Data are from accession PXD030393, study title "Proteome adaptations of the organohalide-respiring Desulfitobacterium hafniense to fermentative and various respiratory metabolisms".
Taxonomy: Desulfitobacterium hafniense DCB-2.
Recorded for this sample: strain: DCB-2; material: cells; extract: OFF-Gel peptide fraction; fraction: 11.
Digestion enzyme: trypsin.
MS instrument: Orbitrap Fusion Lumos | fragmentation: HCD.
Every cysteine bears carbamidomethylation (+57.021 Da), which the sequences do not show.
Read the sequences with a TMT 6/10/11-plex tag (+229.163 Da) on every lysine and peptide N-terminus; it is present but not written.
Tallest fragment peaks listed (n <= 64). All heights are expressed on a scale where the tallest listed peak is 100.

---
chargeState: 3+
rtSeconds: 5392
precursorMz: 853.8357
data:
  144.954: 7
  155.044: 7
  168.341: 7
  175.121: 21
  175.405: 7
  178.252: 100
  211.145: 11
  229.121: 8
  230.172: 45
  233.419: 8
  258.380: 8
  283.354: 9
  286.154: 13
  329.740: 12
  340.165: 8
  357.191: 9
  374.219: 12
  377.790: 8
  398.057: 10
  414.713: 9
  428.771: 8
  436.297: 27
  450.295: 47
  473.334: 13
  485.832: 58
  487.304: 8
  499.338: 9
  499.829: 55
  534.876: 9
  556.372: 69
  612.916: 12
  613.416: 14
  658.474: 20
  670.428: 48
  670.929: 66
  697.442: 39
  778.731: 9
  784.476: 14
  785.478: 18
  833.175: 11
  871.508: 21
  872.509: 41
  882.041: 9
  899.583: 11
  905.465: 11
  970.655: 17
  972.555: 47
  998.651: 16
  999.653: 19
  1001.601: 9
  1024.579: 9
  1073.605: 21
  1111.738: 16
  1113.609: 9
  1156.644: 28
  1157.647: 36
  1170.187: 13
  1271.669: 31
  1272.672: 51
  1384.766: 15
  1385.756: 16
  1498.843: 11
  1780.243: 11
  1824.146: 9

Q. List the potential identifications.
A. AKPGSVLIDM[Oxidation]TTSSPLLAQR (0.99)

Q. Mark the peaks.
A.
ion	m/z
y1	175.121
tag ion	230.172
y2-NH3	286.154
b2++	329.740
y3-NH3	357.191
y3	374.219
b5++	450.295
y4	487.304
b6++	499.829
b7++	556.372
b8++	612.916
b8++ isotope	613.416
b2	658.474
b9++	670.428
b9++ isotope	670.929
y6	697.442
y7	784.476
y8	871.508
b5	899.583
a6	970.655
y9	972.555
b6	998.651
b6 isotope	999.653
y10	1073.605
b7	1111.738
y11-CH4SO	1156.644
y11-CH4SO isotope	1157.647
y12-CH4SO	1271.669
y13-CH4SO	1384.766